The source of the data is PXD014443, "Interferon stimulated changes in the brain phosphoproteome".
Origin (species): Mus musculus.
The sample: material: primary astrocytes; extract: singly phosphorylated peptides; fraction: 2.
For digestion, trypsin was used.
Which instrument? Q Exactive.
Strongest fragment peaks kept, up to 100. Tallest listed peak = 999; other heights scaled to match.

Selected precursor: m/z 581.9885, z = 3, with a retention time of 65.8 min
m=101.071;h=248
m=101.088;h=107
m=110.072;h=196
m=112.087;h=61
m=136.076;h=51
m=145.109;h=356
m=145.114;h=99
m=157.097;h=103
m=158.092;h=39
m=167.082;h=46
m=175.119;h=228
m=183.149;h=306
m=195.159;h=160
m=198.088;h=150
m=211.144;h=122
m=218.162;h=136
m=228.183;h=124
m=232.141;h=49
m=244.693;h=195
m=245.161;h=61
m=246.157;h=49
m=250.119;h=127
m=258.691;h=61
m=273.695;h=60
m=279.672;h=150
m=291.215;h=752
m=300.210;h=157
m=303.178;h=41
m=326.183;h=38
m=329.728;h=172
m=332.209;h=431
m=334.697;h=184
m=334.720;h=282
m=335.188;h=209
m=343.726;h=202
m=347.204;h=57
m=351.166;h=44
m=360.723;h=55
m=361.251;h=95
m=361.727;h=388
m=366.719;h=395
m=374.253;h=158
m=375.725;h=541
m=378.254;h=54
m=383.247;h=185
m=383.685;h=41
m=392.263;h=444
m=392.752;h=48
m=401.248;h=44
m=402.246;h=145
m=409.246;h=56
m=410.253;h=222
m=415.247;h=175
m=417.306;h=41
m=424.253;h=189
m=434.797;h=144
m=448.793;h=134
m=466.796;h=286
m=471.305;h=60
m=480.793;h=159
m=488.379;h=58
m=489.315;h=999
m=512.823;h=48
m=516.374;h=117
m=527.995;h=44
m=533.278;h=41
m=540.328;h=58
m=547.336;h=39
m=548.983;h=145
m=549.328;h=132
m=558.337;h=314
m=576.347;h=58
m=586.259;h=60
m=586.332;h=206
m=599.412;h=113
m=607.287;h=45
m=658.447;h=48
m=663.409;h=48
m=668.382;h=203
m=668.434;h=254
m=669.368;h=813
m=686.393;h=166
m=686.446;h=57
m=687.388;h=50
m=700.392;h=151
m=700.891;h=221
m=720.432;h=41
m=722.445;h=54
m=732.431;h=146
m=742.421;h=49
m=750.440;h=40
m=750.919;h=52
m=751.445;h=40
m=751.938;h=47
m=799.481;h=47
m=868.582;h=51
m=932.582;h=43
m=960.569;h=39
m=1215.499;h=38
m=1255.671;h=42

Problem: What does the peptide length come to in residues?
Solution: The peptide is 11 residues long.

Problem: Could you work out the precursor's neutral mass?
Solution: That works out to 1742.944 Da: (m/z − 1.00728) × 3.

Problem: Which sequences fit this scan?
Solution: [+144.1021]-K[+144.1021]VM[+15.9949]SPLQS[+79.9663]PTK[+144.1021] 99%

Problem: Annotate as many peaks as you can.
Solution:
489.32  y3
291.22  y1
375.73  b4 2+
392.26  y2
332.21  b3 2+
366.72  b4-H2O 2+
145.11  cleaved tag
558.34  y4-H3PO4
101.07  immonium Q
424.25  b5 2+
415.25  b5-H2O 2+
686.39  y5-H3PO4
480.79  b6 2+
374.25  y2-H2O
279.67  y4-H3PO4 2+
732.43  b4-H2O
549.33  precursor-H3PO4 3+
516.37  b2
599.41  b3-CH4SO
258.69  b2 2+
245.16  y3 2+
471.31  y3-H2O
488.38  a2
686.45  b4-CH4SO
722.45  a4
663.41  b3
799.48  y6-H3PO4
417.31  b1
383.69  y5-H2O 2+
750.44  b4

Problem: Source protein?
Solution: Pleckstrin homology domain-containing family A member 7 (Plekha7, Q3UIL6), residues 897 to 907.

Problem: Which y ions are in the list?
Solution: y1, y2 and y3.

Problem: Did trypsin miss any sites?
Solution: After K1; 1 in total.

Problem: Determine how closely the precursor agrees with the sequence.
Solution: Calculation gives m/z 581.9862, hence an error of +4.0 ppm.